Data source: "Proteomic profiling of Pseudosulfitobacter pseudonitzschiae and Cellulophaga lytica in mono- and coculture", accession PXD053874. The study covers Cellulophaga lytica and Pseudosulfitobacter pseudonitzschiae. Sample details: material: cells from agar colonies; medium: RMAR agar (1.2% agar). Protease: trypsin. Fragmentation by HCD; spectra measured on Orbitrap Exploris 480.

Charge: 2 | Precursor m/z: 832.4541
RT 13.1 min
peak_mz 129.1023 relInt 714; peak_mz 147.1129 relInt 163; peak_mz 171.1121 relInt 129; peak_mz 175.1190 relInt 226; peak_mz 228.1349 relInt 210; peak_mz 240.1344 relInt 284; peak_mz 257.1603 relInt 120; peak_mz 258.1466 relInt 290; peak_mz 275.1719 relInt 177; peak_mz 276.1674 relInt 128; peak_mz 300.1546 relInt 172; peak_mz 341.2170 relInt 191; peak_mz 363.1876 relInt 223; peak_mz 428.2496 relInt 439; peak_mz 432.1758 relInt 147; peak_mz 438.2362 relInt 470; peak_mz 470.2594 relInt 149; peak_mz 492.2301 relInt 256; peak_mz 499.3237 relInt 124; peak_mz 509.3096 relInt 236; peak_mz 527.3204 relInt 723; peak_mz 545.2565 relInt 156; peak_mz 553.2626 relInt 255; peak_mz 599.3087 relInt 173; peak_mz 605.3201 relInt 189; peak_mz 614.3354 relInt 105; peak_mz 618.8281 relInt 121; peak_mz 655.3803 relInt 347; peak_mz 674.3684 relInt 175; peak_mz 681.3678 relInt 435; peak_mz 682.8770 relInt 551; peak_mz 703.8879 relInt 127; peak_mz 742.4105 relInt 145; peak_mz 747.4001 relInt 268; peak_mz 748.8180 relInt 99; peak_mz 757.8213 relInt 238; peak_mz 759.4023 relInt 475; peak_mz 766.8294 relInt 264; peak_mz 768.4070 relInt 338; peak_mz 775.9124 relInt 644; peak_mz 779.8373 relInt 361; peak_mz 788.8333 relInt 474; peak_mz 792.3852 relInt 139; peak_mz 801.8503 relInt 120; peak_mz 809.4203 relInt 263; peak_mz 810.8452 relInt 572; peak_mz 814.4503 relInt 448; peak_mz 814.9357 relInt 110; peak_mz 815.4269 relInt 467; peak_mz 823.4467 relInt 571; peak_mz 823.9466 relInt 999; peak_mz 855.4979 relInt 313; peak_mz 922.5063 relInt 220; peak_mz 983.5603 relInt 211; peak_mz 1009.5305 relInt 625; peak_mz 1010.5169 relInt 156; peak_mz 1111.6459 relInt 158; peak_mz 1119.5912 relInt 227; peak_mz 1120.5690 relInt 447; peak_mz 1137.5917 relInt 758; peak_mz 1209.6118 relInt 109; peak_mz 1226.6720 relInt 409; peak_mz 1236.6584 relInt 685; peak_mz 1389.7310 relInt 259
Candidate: IGEKVQSIQKDYQK
Assignment confidence: 99%
Monoisotopic mass: 1662.8941 Da | Share of listed intensity explained: 70% | Bond coverage: 13 of 13 | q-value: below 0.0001 | Neutral mass: 1662.894 Da | Stretches of unproven order: none
Assigned peaks:
y1-H2O	129.1023
y1	147.1129
b2	171.1121
int VQ	228.1349
y2-H2O	257.1603
y2-NH3	258.1466
y2	275.1719
b3	300.1546
b4	428.2496
y3	438.2362
a5	499.3237
b5-H2O	509.3096
b5	527.3204
y4	553.2626
b11-NH3^2	605.3201
y10^2	618.8281
b6	655.3803
y11-NH3^2	674.3684
y5	681.3678
y11^2	682.8770
b7	742.4105
y12^2	747.4001
b13^2	759.4023
y13^2	775.9124
y6-NH3	792.3852
y6	809.4203
prec-H2O^2	823.4467
prec-NH3^2	823.9466
b8	855.4979
y7	922.5063
b9	983.5603
y8	1009.5305
b10	1111.6459
y9-H2O	1119.5912
y9-NH3	1120.5690
y9	1137.5917
b11	1226.6720
y10	1236.6584
b12	1389.7310